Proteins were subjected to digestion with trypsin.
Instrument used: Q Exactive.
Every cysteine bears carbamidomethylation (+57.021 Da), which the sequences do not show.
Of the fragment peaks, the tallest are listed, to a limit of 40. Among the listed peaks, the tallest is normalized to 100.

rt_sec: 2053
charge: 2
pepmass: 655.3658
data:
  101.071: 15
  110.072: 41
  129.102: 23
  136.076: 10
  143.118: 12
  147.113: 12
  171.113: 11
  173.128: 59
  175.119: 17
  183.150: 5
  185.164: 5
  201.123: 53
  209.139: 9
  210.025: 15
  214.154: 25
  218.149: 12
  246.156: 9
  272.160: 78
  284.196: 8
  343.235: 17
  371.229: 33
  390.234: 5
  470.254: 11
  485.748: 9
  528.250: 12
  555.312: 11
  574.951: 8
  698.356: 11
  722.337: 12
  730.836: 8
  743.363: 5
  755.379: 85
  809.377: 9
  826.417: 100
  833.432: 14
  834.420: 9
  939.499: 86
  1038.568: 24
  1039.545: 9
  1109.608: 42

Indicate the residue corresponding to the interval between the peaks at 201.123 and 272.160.
The gap comes to 71.037. The residue that fits is alanine (A), residue mass 71.037.

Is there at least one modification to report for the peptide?
None.

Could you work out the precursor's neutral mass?
1308.717 Da, where the mass equals 2 times (m/z − 1.00728).

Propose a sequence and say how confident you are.
TVAVLAGGLSHER
Est. probability: 99%

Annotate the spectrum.
110.072 -> imm. H; 143.118 -> VA-CO internal; 171.113 -> VA internal; 173.128 -> a2; 175.119 -> y1; 201.123 -> b2; 272.160 -> b3; 284.196 -> AVL internal; 343.235 -> a4; 371.229 -> b4; 470.254 -> y9 2+; 528.250 -> y4; 555.312 -> y11 2+; 698.356 -> y6; 755.379 -> y7; 826.417 -> y8; 939.499 -> y9; 1038.568 -> y10; 1109.608 -> y11

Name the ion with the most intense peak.
At m/z 826.417 the ion is y8, which denotes the last 8 residues (AGGLSHER), charge 1+.

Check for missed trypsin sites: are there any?
No, none.

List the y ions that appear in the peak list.
y1, y4, y6, y7, y8, y9, y10 and y11.